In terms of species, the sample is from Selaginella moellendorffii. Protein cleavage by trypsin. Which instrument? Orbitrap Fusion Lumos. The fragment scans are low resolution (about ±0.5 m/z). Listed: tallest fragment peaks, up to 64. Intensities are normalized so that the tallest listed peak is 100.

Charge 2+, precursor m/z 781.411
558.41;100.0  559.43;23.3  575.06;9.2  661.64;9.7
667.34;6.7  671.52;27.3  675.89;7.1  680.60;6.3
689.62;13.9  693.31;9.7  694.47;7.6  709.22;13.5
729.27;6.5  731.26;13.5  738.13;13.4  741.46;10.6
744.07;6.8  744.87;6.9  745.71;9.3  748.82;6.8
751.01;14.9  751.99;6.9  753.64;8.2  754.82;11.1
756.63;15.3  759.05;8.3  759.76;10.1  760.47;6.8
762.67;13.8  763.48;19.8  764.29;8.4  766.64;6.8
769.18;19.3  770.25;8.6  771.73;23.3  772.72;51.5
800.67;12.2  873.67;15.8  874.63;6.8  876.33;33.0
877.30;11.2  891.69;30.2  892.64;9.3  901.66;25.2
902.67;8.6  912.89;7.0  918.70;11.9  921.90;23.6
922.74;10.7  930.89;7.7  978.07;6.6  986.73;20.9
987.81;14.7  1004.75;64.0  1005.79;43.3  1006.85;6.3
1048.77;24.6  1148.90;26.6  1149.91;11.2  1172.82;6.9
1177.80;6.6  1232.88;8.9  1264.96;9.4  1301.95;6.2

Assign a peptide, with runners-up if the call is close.
AILSEFTEIPAENK, very strong

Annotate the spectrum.
558.41 (y5) | 1004.75 (b9) | 772.72 (precursor-H2O²⁺) | 1005.79 (b9 isotope) | 891.69 (b8) | 671.52 (y6) | 901.66 (y8) | 1048.77 (y9) | 559.43 (y5 isotope) | 986.73 (b9-H2O) | 873.67 (b8-H2O) | 987.81 (b9-H2O isotope) | 689.62 (y12²⁺) | 762.67 (b7) | 800.67 (y7) | 661.64 (b6) | 892.64 (b8 isotope) | 902.67 (y8 isotope) | 1172.82 (b11) | 1177.80 (y10) | 680.60 (y12-H2O²⁺) | 1301.95 (b12)

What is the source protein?
AAA+ ATPase domain-containing protein (SELMODRAFT_156952, D8SNM1), residues 571 to 584 (shared; other genes: 1).

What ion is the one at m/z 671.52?
m/z 671.52 is labelled y6, which refers to the last 6 residues (IPAENK), charge 1+.

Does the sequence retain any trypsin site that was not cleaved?
No missed sites.